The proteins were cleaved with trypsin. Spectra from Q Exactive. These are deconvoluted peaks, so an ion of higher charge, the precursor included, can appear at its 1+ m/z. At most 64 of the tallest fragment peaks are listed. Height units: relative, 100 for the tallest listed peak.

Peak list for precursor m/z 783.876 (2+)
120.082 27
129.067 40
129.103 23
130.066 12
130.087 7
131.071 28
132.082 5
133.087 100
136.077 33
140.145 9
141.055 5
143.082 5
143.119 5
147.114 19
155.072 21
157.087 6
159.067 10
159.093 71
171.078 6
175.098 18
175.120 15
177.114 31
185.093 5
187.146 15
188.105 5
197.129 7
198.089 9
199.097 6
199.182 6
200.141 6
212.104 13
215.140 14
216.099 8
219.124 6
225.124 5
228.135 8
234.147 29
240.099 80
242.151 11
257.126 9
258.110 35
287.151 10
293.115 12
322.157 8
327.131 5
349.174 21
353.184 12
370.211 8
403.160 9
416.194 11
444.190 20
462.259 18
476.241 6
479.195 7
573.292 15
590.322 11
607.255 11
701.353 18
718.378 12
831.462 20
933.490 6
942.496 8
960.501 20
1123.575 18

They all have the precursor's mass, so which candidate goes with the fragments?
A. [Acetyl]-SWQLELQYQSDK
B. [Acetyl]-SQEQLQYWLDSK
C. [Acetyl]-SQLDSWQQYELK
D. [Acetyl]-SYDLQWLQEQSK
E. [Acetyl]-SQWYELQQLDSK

Which one? E, [Acetyl]-SQWYELQQLDSK.

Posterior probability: 99%
Fragment ions: 147.114 -> y1 +K; 234.147 -> y2 +S; 349.174 -> y3 +D; 462.259 -> y4 +L; 590.322 -> y5 +Q; 718.378 -> y6 +Q; 831.462 -> y7 +L; 960.501 -> y8 +E; 1123.575 -> y9 +Y; 258.110 -> b2 +[Acetyl]-SQ; 444.190 -> b3 +W; 607.255 -> b4 +Y; 129.103 -> y1-H2O; 130.087 -> y1-NH3; 573.292 -> y5-NH3; 701.353 -> y6-NH3; 942.496 -> y8-H2O; 240.099 -> b2-H2O; 416.194 -> a3; 242.151 -> internal LQ; 257.126 -> internal QQ; 293.115 -> internal YE; 370.211 -> internal LQQ; 479.195 -> internal WYE; 136.077 -> immonium Y; 159.093 -> immonium W